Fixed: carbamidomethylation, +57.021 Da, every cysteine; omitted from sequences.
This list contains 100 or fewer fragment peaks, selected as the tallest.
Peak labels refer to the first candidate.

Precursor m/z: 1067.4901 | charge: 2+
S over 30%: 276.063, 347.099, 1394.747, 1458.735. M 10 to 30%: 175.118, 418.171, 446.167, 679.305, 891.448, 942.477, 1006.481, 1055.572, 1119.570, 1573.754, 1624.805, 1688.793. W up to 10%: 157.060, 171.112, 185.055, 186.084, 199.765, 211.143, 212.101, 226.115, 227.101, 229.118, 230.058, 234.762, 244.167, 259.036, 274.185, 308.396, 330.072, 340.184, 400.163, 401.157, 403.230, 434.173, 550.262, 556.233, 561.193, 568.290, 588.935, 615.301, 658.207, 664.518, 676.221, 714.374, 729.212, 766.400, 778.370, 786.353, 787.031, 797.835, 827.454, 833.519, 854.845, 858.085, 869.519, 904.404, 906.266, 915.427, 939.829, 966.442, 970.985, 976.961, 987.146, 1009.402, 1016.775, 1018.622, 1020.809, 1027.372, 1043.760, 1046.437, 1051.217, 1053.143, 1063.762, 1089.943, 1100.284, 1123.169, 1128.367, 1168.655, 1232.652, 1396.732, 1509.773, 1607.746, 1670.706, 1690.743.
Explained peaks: y1 (175.118) | y2 (274.185) | y3 (403.230) | y4 (550.262) | y5 (679.305) | y6 (778.370) | y7 (891.448) | y8 (1006.481) | y9 (1119.570) | y10 (1232.652) | y12 (1458.735) | y13 (1573.754) | y14 (1688.793) | b2 (276.063) | b3 (347.099) | b4 (446.167) | b5 (561.193) | b6 (676.221) | y5-CH4SO (615.301) | y6-CH4SO (714.374) | y7-CH4SO (827.454) | y8-CH4SO (942.477) | y9-CH4SO (1055.572) | y10-CH4SO (1168.655) | y12-CH4SO (1394.747) | y13-CH4SO (1509.773) | y14-CH4SO (1624.805) | b6-H2O (658.207) | a4 (418.171) | internal AV (171.112) | internal PE (227.101) | internal ID (229.118) | internal PEL (340.184) | internal PELID (568.290)
Possible peptides:
  CDAVDDPELIDLVEM[Oxidation]EVR	confident
PTMs: oxidation on M15
Chemical formula: C88H144N22O35S2
Calculated monoisotopic mass: 2132.9606 Da
Mass error: +2.4 ppm
Explained intensity: 72%
Cleavages seen: 15 of 17
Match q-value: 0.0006
Precursor neutral mass: 2132.966 Da

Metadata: The proteins had been digested by trypsin. MS instrument: Q Exactive | fragmentation: HCD.